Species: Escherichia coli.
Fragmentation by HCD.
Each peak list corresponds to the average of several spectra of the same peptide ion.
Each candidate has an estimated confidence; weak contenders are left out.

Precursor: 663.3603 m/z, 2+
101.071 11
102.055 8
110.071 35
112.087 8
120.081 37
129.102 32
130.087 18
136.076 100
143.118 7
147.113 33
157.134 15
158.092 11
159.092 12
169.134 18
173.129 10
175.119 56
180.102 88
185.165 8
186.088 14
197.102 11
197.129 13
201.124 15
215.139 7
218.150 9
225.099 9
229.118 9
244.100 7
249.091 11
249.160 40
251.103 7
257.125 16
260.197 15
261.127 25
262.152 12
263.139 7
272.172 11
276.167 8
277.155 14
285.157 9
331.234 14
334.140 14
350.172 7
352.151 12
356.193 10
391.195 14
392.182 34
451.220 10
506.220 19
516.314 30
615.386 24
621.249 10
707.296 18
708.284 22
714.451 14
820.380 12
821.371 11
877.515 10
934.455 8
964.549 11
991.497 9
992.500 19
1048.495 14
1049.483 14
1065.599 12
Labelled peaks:
147.113	y1+ +K
260.197	y2+ +L
331.234	y3+ +A
516.314	y5+ +GQ
615.386	y6+ +V
714.451	y7+ +V
877.515	y8+ +Y
964.549	y9+ +S
1065.599	y10+ +T
261.127	b2+ +IM(+15.99)
129.102	y1-H2O+
130.087	y1-NH3+
197.129	b2-CH4SO+
257.125	GQA internal
285.157	VGQ internal
334.140	TSY-H2O internal
350.172	SYV internal
352.151	TSY internal
356.193	VGQA internal
451.220	TSYV internal
101.071	immonium Q
136.076	immonium Y
Top candidate: IM(+15.99)TSYVVGQALK
Estimated confidence: confident
Modified residues: oxidation on M2
Theoretical neutral mass: 1324.7061 Da
Bond coverage: 9 of 11
Protein: D-alanyl-D-alanine carboxypeptidase DacC (dacC, P08506)
Position in protein: 70-81
Protein's organism: Escherichia coli
Stretches of unproven order: I1-M2, G8-Q9